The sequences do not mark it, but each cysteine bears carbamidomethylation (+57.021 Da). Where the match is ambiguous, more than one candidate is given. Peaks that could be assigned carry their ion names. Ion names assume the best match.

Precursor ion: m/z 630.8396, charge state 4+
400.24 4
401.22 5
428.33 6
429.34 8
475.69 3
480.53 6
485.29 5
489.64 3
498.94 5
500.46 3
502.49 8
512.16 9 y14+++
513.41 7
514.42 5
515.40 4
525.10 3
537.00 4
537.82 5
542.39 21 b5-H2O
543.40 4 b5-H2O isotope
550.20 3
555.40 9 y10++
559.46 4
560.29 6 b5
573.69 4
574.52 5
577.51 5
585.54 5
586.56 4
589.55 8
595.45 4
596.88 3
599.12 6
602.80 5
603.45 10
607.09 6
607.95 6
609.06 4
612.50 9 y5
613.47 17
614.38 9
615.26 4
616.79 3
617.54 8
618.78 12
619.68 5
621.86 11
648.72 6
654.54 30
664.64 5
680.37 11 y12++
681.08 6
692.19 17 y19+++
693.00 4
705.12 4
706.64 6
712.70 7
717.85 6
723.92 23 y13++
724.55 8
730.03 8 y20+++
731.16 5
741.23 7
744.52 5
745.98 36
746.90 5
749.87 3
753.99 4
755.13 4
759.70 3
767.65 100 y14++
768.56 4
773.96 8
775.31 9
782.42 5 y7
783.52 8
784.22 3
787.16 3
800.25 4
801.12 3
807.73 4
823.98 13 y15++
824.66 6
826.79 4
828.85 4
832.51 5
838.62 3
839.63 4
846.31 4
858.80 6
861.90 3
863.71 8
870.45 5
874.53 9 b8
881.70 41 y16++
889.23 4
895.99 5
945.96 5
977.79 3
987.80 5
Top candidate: EGFLLAQDISSYSLTIVAHEAKK
ID confidence: 99%
Error: +0.8 ppm
Bonds covered: 11 of 22
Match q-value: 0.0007
Taxon: Staphylococcus aureus

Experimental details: Organism(s): Staphylococcus aureus subsp. aureus str. Newman. For digestion, trypsin was used. How were the ions fragmented? By CID. The fragment scans are low resolution (about ±0.5 m/z).